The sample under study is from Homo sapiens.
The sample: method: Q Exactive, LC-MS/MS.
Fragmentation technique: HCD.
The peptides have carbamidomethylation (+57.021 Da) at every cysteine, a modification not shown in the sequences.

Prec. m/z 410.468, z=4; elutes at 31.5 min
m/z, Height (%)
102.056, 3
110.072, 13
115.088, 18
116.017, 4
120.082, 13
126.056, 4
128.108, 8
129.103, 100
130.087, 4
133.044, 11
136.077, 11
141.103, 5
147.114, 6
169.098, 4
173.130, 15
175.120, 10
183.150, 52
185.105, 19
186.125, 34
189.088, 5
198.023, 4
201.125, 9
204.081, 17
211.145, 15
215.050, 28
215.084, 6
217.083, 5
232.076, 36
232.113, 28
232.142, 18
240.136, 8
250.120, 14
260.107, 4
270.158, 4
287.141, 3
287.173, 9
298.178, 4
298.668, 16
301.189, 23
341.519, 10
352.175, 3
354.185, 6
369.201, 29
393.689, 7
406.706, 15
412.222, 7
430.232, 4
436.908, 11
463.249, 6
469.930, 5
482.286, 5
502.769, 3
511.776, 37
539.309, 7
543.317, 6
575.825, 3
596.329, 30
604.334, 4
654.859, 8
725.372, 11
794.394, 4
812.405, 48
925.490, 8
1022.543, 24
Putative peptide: ACVTGKPISQ[Deamidated]GGIHGR [high]
Molecular formula: C68H115N23O22S | Theoretical neutral mass: 1637.8308 Da | Bond coverage: 14 of 15 | Stretches of unproven order: A1-C2
Fragment annotation:
m/z 110.072: imm. H
m/z 133.044: imm. C(cam)
m/z 173.130: int(VT-CO)
m/z 175.120: y1+
m/z 183.150: int(PI-CO)
m/z 185.105: y3++
m/z 186.125: int(GK)
m/z 189.088: int(SQ[Deamidated]-CO)
m/z 201.125: int(VT)
m/z 204.081: a2+
m/z 211.145: int(PI)
m/z 217.083: int(SQ[Deamidated])
m/z 232.076: b2+
m/z 232.113: int(CV-CO)
m/z 232.142: y2+
m/z 260.107: int(CV)
m/z 270.158: y5++
m/z 287.173: int(TGK)
m/z 298.178: int(PIS)
m/z 298.668: y6++
m/z 341.519: y10+++
m/z 352.175: y3-NH3+
m/z 369.201: y3+
m/z 406.706: y8++
m/z 436.908: y13+++
m/z 463.249: y9++
m/z 469.930: y14+++
m/z 482.286: y4+
m/z 502.769: y10-H2O++
m/z 511.776: y10++
m/z 539.309: y5+
m/z 575.825: y11++
m/z 596.329: y6+
m/z 604.334: y12++
m/z 654.859: y13++
m/z 725.372: y7+
m/z 794.394: y8-H2O+
m/z 812.405: y8+
m/z 925.490: y9+
m/z 1022.543: y10+